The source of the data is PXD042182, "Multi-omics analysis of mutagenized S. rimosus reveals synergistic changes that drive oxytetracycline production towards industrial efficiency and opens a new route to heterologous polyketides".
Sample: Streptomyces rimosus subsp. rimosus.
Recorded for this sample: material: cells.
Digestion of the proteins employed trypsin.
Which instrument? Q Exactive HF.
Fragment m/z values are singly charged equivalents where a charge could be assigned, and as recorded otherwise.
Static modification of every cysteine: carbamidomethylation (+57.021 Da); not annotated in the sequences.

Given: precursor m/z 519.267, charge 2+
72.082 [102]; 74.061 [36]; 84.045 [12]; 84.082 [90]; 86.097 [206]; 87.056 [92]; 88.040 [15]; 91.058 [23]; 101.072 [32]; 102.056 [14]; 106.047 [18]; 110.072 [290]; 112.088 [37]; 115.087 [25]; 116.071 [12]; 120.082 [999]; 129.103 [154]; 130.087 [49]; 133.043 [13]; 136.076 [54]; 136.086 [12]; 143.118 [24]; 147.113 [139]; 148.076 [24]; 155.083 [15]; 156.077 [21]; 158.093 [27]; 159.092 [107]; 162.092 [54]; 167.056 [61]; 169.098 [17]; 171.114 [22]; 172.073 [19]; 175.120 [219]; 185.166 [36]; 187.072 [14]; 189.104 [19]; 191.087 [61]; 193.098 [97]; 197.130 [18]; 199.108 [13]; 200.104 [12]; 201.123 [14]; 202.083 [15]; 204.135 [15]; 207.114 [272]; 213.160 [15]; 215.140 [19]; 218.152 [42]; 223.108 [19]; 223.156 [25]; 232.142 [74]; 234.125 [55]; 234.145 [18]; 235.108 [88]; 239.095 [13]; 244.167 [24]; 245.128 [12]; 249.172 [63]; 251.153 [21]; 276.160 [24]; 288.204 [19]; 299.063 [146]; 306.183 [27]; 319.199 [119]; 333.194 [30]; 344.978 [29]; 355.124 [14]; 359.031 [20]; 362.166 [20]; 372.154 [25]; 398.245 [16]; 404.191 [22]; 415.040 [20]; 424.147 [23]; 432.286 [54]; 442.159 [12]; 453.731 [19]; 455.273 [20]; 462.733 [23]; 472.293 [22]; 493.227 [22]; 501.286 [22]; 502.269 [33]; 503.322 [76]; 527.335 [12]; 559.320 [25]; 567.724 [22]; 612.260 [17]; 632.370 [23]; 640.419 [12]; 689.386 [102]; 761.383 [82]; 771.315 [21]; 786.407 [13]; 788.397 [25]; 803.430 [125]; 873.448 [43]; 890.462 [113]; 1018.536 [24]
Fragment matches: [(147.113, "y1 +K"), (218.152, "y2 +A"), (319.199, "y3 +T"), (432.286, "y4 +L"), (503.322, "y5 +A"), (632.370, "y6 +E"), (689.386, "y7 +G"), (803.430, "y8 +N"), (890.462, "y9 +S"), (235.108, "b2 +FS"), (129.103, "y1-H2O"), (130.087, "y1-NH3"), (201.123, "y2-NH3"), (786.407, "y8-NH3"), (207.114, "a2"), (172.073, "NG internal"), (187.072, "GE internal"), (197.130, "LT-H2O internal"), (202.083, "SN internal"), (215.140, "LT internal"), (372.154, "NGEA internal"), (74.061, "immonium T"), (84.045, "immonium E-H2O"), (84.082, "immonium K-NH3"), (86.097, "immonium L/I"), (87.056, "immonium N"), (102.056, "immonium E"), (120.082, "immonium F")]
Hits:
1. FSNGEALTAK, probability 0.99
Formula: C45H72N12O16
Calculated monoisotopic mass: 1036.5189 Da
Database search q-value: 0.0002
Taxon: Streptomyces rimosus
Neutral mass: 1036.519 Da